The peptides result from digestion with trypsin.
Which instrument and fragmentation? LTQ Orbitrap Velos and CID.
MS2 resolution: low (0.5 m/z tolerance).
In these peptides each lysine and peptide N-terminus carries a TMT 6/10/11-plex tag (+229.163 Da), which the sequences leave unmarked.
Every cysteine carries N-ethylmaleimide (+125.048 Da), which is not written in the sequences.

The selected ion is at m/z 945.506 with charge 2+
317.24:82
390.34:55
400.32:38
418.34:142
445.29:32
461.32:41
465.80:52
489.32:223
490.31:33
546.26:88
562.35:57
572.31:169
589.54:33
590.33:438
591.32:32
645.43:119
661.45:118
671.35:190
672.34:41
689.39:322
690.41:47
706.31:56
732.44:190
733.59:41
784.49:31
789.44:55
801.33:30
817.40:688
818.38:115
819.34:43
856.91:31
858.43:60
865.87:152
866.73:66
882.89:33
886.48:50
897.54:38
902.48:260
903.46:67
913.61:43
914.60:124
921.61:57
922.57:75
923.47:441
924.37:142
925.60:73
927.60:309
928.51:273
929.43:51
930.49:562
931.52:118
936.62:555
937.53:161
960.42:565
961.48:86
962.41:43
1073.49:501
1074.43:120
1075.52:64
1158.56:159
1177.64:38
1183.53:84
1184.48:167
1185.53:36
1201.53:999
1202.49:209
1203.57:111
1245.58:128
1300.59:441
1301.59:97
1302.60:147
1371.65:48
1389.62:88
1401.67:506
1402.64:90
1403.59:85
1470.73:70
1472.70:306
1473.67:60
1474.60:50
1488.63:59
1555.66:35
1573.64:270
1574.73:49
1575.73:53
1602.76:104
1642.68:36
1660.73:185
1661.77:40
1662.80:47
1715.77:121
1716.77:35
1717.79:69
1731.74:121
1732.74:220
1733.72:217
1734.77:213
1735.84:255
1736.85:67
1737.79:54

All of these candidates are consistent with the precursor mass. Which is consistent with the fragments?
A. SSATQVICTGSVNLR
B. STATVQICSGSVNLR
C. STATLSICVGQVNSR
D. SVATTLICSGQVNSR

B, sequence STATVQICSGSVNLR. Matches among the b and y ions: 9 for A, 23 for B, 10 for C and 8 for D.

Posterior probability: 99%
Marked peaks: 1201.53 y10 | 817.40 b6 | 960.42 y8 | 930.49 b7 | 936.62 p-H2O^2 | 1401.67 y12 | 1073.49 y9 | 1300.59 y11 | 590.33 b4 | 689.39 b5 | 1472.70 y13 | 1573.64 y14 | 902.48 a7 | 489.32 b3 | 1202.49 y10 M+1 | 732.44 y7 | 671.35 b5-H2O | 572.31 b4-H2O | 1184.48 y10-NH3 | 1158.56 b8 | 1302.60 b10 | 418.34 b2 | 1245.58 b9 | 1715.77 b14 | 1074.43 y9 M+1 | 645.43 y6 | 931.52 b7 M+1 | 661.45 a5 | 818.38 b6 M+1 | 1602.76 b13 | 1301.59 y11 M+1 | 1402.64 y12 M+1 | 1389.62 b11 | 961.48 y8 M+1 | 1183.53 y10-H2O | 317.24 b1 | 1470.73 b12-H2O | 1473.67 y13 M+1 | 1488.63 b12 | 562.35 a4 | 789.44 a6 | 390.34 a2 | 1371.65 b11-H2O | 690.41 b5 M+1 | 913.61 b7-NH3 | 733.59 y7 M+1 | 461.32 a3 | 400.32 b2-H2O | 1185.53 y10-NH3 M+1 | 1716.77 b14 M+1 | 1555.66 y14-H2O | 490.31 b3 M+1 | 591.32 b4 M+1